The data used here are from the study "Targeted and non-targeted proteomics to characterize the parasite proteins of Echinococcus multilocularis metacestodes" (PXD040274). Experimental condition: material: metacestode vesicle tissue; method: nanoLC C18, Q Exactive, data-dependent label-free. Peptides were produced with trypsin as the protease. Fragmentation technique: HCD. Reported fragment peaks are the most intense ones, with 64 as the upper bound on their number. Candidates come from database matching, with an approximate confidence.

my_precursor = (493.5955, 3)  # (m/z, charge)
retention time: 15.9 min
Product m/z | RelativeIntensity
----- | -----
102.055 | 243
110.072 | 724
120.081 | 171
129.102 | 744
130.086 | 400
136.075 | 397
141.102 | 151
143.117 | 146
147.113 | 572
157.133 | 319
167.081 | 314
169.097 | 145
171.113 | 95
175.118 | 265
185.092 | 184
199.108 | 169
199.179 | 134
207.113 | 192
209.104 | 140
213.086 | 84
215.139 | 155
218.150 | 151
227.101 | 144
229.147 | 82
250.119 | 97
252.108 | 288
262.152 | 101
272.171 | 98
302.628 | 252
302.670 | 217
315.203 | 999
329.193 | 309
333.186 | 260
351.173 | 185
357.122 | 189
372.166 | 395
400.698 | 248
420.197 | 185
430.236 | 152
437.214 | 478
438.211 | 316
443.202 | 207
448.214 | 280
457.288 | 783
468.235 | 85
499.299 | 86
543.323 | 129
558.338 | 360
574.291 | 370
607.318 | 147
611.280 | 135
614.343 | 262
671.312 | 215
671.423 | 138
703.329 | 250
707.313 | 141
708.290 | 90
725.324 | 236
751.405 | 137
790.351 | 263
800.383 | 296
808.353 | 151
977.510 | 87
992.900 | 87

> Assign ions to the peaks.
{"110.07": "imm H", "129.10": "y1-H2O", "130.09": "y1-NH3", "147.11": "y1", "229.15": "y4++", "252.11": "b2", "351.17": "b3", "420.20": "b4-H2O", "438.21": "b4", "457.29": "y4", "558.34": "y5", "614.34": "y12++", "671.42": "y6", "707.31": "b7", "790.35": "b8-H2O", "808.35": "b8"}

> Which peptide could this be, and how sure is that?
HNVSPDGTLTPGRK (confidence 99%)

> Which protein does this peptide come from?
Citrate transport protein (EmuJ_000902600, A0A068YA31), residues 97 to 110.